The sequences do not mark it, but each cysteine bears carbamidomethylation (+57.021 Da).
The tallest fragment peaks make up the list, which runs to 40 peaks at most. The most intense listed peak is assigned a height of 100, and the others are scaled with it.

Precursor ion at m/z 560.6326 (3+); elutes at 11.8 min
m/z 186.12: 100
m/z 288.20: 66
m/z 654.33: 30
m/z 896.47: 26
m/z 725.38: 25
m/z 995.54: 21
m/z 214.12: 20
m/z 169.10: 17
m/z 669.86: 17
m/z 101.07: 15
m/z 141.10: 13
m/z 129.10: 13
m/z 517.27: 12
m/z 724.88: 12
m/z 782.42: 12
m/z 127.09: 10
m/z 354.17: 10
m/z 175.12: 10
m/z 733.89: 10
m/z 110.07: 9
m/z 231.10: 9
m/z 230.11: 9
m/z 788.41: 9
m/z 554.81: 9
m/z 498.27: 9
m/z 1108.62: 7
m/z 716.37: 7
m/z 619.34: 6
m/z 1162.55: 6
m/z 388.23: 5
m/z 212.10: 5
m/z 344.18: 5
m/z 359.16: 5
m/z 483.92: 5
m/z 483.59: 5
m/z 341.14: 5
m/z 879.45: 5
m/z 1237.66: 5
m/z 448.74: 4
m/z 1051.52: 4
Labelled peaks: 175.12: y1, 288.20: y2, 517.27: y4, 654.33: y5, 782.42: y6, 896.47: y7, 448.74: y7^2+, 995.54: y8, 498.27: y8^2+, 1108.62: y9, 554.81: y9^2+, 1237.66: y10, 619.34: y10^2+, 669.86: y11^2+, 733.89: y12^2+, 214.12: b2, 879.45: y7-NH3, 724.88: y12-H2O^2+, 725.38: y12-NH3^2+, 186.12: a2, 212.10: internal QT-H2O, 230.11: internal QT, 231.10: internal TE, 341.14: internal QTE-H2O, 344.18: internal TEI, 359.16: internal QTE, 101.07: immonium Q, 110.07: immonium H
Proposed peptide: NVQTEIVNKHNDLR
Match probability: 99%
Modified residues: none
Formula: C70H118N24O24
Precursor mass error: +0.5 ppm
Intensity explained: 82%
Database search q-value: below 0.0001
Observed mass: 1678.876 Da

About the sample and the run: Enzyme used for proteolysis: trypsin. Analysis was carried out on Orbitrap Exploris 480.